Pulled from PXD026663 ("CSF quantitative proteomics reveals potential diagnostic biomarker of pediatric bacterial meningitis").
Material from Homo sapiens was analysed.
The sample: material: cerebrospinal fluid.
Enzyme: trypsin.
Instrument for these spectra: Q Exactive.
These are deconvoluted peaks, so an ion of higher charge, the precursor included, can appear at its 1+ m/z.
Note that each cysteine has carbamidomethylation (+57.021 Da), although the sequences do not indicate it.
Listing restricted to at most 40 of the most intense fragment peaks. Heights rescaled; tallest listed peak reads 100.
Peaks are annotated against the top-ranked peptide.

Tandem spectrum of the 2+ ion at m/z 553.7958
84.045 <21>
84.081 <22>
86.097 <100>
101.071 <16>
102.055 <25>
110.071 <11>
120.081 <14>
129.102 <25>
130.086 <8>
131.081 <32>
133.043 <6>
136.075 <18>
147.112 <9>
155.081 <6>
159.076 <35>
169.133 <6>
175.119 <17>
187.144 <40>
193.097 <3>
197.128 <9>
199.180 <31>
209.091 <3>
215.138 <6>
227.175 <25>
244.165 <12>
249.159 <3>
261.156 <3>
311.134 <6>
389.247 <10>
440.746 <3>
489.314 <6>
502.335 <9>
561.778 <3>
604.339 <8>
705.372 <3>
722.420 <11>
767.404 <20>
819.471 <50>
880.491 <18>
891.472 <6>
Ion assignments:
m/z 175.119: y1
m/z 389.247: y3
m/z 502.335: y4
m/z 722.420: y6
m/z 819.471: y7
m/z 159.076: b2
m/z 131.081: a2
m/z 155.081: internal PG
m/z 187.144: internal LT-CO
m/z 197.128: internal LT-H2O
m/z 199.180: internal LL-CO
m/z 215.138: internal LT
m/z 227.175: internal LL
m/z 84.045: imm. E-H2O
m/z 86.097: imm. L/I
m/z 102.055: imm. E
m/z 136.075: imm. Y
First choice: SAEPGYLLTR, 99%
PTMs: none; Elemental formula: C49H79N13O16; Calculated mass: 1105.5768 Da; Backbone bonds with an ion: 6 of 9; Stretches of unproven order: S1-A2, G5-Y6, L8-T9